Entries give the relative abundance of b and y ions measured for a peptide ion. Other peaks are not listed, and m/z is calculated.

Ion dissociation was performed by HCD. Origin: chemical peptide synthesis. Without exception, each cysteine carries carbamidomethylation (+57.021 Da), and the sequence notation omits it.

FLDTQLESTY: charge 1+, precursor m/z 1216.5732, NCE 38
182.081|9.9% "y1"
261.160|100.0% "b2"
283.129|8.5% "y2"
376.187|81.0% "b3"
477.234|30.3% "b4"
605.293|14.9% "b5"
718.377|3.6% "b6"

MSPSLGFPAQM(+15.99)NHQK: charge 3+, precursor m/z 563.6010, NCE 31
147.113|6.0% "y1"
219.080|22.8% "b2"
275.171|7.2% "y2"
401.187|3.8% "y6 2+"
412.230|5.3% "y3"
436.706|1.5% "y7 2+"
485.232|100.0% "y8 2+"
526.273|8.3% "y4"
558.766|17.3% "y9 2+"
587.277|38.9% "y10 2+"
643.819|38.2% "y11 2+"
673.309|14.2% "y5"
687.335|44.2% "y12 2+"
720.339|1.7% "b7"
735.862|52.4% "y13 2+"
779.378|14.4% "y14 2+"
801.367|10.1% "y6"
872.404|10.4% "y7"
888.428|2.0% "b9"
969.457|82.2% "y8"
1116.526|4.0% "y9"
1173.547|13.1% "y10"
1373.663|1.3% "y12"

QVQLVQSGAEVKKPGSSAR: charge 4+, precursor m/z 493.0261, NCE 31
175.119|4.4% "y1"
228.134|17.3% "b2"
287.651|12.6% "y6 2+"
310.522|2.8% "y9 3+"
333.188|2.1% "y3"
351.698|7.3% "y7 2+"
356.193|9.4% "b3"
377.216|8.7% "y11 3+"
396.223|7.9% "y12 3+"
415.746|7.9% "y8 2+"
425.233|15.0% "y13 3+"
465.280|14.3% "y9 2+"
467.920|11.2% "y14 3+"
469.277|12.9% "b4"
477.242|6.2% "y5"
500.942|11.9% "y15 3+"
529.801|11.3% "y10 2+"
538.637|3.7% "y16 3+"
565.320|11.3% "y11 2+"
568.345|6.7% "b5"
574.294|64.9% "y6"
575.316|27.5% "b17 3+"
593.831|38.7% "y12 2+"
637.347|100.0% "y13 2+"
701.376|38.4% "y14 2+"
702.389|28.1% "y7"
750.910|14.2% "y15 2+"
807.452|4.2% "y16 2+"
830.484|11.4% "y8"
929.553|2.9% "y9"
1129.632|3.2% "y11"

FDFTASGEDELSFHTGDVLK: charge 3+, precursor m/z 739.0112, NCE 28
147.113|16.9% "y1"
260.197|11.3% "y2"
263.103|54.4% "b2"
359.265|7.3% "y3"
410.171|16.9% "b3"
511.219|10.6% "b4"
531.314|4.6% "y5"
558.806|3.0% "y10 2+"
582.256|4.5% "b5"
632.361|10.3% "y6"
680.841|8.1% "y12 2+"
745.362|10.0% "y13 2+"
769.420|21.6% "y7"
773.873|45.7% "y14 2+"
817.389|100.0% "y15 2+"
852.907|77.9% "y16 2+"
903.431|57.2% "y17 2+"
916.489|14.8% "y8"
976.965|35.0% "y18 2+"
1003.521|31.4% "y9"
1034.479|18.0% "y19 2+"
1116.605|10.7% "y10"
1245.647|8.2% "y11"
1360.674|3.4% "y12"

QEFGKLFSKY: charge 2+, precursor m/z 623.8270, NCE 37
182.081|58.3% "y1"
258.108|69.5% "b2"
310.176|100.0% "y2"
329.184|12.3% "y5 2+"
393.231|4.0% "y6 2+"
397.208|58.3% "y3"
405.177|15.9% "b3"
462.198|7.4% "b4"
469.243|4.4% "b8 2+"
495.276|8.9% "y8 2+"
533.290|43.1% "b9 2+"
544.277|61.7% "y4"
590.293|5.5% "b5"
657.361|37.7% "y5"
703.377|5.8% "b6"
785.456|15.2% "y6"
842.477|38.2% "y7"
850.446|4.6% "b7"
937.478|10.4% "b8"
989.545|41.8% "y8"
1118.588|10.2% "y9"